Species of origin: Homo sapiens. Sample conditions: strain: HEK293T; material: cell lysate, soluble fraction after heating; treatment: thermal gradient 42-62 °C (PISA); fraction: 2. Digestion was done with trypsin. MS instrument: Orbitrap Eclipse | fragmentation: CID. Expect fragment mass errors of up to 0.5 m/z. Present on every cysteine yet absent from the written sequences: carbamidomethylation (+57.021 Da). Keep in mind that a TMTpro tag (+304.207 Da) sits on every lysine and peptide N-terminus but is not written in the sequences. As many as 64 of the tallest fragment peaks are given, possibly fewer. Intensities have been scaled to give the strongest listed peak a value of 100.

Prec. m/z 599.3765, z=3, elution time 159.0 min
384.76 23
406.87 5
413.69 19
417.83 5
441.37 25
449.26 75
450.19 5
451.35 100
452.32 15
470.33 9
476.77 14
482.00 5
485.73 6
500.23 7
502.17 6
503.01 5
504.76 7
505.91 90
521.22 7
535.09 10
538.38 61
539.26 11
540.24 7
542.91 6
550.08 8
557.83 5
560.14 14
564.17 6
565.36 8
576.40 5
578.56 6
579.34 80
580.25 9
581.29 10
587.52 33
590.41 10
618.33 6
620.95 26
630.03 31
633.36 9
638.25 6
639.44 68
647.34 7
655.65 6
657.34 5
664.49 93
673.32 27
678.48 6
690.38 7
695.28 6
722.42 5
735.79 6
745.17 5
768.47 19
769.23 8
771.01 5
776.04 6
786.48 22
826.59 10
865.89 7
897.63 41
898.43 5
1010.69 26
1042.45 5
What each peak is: y1 +K at 451.35, y2 +S at 538.38, y3 +T at 639.44, y4 +F at 786.48, y6++ +AL at 485.73, b5 at 826.59, b5++ at 413.69, b6 +A at 897.63, b6++ at 449.26, b7 +L at 1010.69, b7++ at 505.91, b8++ +F at 579.34, b9++ +T at 630.03, b10++ +S at 673.32, y4-H2O at 768.47, b9-H2O++ at 620.95, b10-H2O++ at 664.49, y1 M+1 at 452.32, y2 M+1 at 539.26, b6 M+1 at 898.43
Plausible peptides: {"TLPPLALFTSK": "near certain, 99%"}
Modifications: only the fixed ones | Precursor mass error: -1.5 ppm | Explained intensity: 69% | Bond coverage: 6 of 10 | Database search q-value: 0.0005 | Stretches of unproven order: T1-L5